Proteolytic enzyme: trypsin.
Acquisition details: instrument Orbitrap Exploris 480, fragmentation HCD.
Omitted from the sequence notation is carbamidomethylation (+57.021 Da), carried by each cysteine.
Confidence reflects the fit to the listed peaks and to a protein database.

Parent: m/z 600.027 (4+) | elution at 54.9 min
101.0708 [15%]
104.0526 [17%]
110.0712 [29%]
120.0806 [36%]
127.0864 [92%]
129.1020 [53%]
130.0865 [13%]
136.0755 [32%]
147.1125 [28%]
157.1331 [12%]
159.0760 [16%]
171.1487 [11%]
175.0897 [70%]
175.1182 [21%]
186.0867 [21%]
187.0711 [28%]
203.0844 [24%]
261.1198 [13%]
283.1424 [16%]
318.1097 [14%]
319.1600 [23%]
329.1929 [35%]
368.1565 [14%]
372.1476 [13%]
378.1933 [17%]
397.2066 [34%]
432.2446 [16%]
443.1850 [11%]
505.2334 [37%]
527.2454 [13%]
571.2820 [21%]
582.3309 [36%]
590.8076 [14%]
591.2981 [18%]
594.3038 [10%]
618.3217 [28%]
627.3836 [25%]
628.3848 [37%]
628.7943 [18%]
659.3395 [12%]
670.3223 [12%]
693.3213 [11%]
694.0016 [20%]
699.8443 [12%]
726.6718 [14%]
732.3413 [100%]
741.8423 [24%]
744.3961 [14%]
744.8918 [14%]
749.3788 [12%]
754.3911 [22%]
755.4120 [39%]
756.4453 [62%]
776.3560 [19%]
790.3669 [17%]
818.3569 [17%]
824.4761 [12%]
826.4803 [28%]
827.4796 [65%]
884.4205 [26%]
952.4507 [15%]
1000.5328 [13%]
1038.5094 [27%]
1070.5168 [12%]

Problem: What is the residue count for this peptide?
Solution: Residue count: 22.

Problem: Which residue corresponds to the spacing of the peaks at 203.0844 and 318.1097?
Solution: Between the peaks lies a gap of 115.0253, matching aspartate (D), for which the residue mass is 115.0269.

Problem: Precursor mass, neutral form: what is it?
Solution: 2396.079 Da, calculated as (m/z − 1.00728) × 4.

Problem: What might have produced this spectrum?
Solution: AMDALRCPPEDASVEHLSGGER
How sure: 0.95

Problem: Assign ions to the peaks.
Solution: 104.0526 [imm M]; 110.0712 [imm H]; 175.0897 [a2]; 175.1182 [y1]; 203.0844 [b2]; 318.1097 [b3]; 378.1933 [y7²⁺]; 505.2334 [y5]; 527.2454 [y15³⁺]; 571.2820 [y11²⁺]; 618.3217 [y6]; 628.7943 [y12²⁺]; 670.3223 [y18³⁺]; 693.3213 [y13²⁺]; 694.0016 [y19³⁺]; 732.3413 [y20³⁺]; 741.8423 [y14²⁺]; 790.3669 [y15²⁺]; 818.3569 [b7]; 884.4205 [y8]; 1070.5168 [y10]

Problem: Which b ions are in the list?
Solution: b2, b3 and b7.